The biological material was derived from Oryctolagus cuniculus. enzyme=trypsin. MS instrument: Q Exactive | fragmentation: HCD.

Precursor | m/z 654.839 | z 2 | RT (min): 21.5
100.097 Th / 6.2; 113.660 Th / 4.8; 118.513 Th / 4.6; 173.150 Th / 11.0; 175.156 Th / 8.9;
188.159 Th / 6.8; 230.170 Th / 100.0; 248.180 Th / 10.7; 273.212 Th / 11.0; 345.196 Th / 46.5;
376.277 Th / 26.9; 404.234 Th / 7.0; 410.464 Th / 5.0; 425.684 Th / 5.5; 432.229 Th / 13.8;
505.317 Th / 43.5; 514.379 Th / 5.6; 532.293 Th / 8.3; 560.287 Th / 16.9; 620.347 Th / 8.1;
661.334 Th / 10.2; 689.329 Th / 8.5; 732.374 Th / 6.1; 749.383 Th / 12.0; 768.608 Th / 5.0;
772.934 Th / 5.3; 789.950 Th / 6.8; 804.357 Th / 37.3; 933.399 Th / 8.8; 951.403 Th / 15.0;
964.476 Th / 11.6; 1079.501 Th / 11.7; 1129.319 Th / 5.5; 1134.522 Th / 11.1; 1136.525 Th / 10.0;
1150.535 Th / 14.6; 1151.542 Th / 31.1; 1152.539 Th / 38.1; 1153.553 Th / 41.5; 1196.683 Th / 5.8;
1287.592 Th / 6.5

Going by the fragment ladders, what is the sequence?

The 2+ precursor ion, m/z 654.839, has neutral mass 1307.663 Da.

The y series is read from the C-terminus and starts from water plus a proton (19.018):
y1 376.277: +357.259 = K(+229.16)
y2 505.317: +129.040 = E
y3 620.347: +115.030 = D
y4 749.383: +129.036 = E
y6 964.476: +215.093 = maybe N + T, or Q + S; order not shown
Remaining mass between the last y ion and MH+: 344.19 = D with the terminal +229.16

b series, N-terminal end first, starting from the mass of a proton (1.007):
b1 345.196: +344.189 = D with the terminal +229.16
b2 432.229: +87.033 = S
b3 560.287: +128.058 = Q
b4 689.329: +129.042 = E
b5 804.357: +115.028 = D
b6 933.399: +129.042 = E
Subtracting water and the last b ion from MH+: 357.26 = K(+229.16)

Matched peptide: (+229.16)-DSQEDEK(+229.16). Calculated mass: 1307.661 Da.

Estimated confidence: 0.99
Matched peaks: 376.277: y1 +K(+229.16), 505.317: y2 +E, 620.347: y3 +D, 749.383: y4 +E, 964.476: y6 +SQ, 345.196: b1 +(+229.16)-D, 432.229: b2 +S, 560.287: b3 +Q, 689.329: b4 +E, 804.357: b5 +D, 933.399: b6 +E, 404.234: a2, 532.293: a3, 661.334: a4, 230.170: tag ion